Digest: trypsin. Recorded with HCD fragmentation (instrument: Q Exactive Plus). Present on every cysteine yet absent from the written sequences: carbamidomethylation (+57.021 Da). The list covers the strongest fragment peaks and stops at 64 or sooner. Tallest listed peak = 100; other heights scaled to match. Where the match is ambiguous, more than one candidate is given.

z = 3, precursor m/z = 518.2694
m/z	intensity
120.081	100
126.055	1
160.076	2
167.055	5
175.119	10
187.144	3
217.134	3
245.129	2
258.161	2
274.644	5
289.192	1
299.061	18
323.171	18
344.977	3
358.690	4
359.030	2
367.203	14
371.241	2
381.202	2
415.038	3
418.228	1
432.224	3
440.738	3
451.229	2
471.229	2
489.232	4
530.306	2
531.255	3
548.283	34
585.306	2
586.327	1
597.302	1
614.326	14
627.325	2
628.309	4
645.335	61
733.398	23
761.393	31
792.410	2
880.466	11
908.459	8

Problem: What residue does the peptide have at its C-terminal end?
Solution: R = arginine.

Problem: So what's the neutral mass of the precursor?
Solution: First m/z − 1.00728, then × 3: 1551.786 Da.

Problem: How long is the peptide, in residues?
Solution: Its length is 12 residues.

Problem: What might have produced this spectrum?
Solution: TLRENFFPPFER (0.99)

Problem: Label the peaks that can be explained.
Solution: 175.119 = y1 | 451.229 = y3 | 548.283 = y4 | 274.644 = y4++ | 645.335 = y5 | 323.171 = y5++ | 792.410 = y6 | 371.241 = b3 | 614.326 = b5 | 761.393 = b6 | 381.202 = b6++ | 908.459 = b7 | 531.255 = y4-NH3 | 627.325 = y5-H2O | 628.309 = y5-NH3 | 597.302 = b5-NH3 | 187.144 = a2 | 586.327 = a5 | 733.398 = a6 | 880.466 = a7 | 217.134 = int. FP-CO | 245.129 = int. FP | 120.081 = immonium F

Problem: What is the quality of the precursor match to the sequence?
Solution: From the calculated m/z, 518.2684, an error of +1.9 ppm follows.

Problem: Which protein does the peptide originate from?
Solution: beta-glucosidase (CCNA_03149, A0A0H3CBJ4), residues 286 to 297.

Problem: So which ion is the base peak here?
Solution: The annotation at m/z 120.081 is immonium F, which stands for the immonium ion of phenylalanine.